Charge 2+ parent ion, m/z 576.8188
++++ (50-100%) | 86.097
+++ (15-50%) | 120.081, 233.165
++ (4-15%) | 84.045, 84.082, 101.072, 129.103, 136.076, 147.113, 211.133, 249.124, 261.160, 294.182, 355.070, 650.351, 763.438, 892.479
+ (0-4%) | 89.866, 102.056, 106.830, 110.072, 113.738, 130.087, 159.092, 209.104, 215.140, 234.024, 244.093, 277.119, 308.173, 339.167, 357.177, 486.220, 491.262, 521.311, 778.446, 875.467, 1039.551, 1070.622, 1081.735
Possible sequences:
- IFEIENLFK: 0.99
Mods: none
Molecular formula: C56H85N11O15
Theoretical neutral mass: 1151.6227 Da
Matched intensity: 86%
Observed mass: 1151.623 Da
Order not fixed by the main ion series: N6-L7
Ion assignments: {"147.113": "y1", "294.182": "y2", "521.311": "y4", "650.351": "y5", "763.438": "y6", "892.479": "y7", "1039.551": "y8", "261.160": "b2", "129.103": "y1-H2O", "130.087": "y1-NH3", "233.165": "a2", "244.093": "internal EN", "249.124": "internal FE-CO", "277.119": "internal FE", "339.167": "internal IEN-H2O", "357.177": "internal IEN", "486.220": "internal EIEN", "84.045": "imm. E-H2O", "84.082": "imm. K-NH3", "86.097": "imm. L/I", "102.056": "imm. E", "120.081": "imm. F"}

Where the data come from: Digestion: trypsin. The instrument in this experiment was Q Exactive.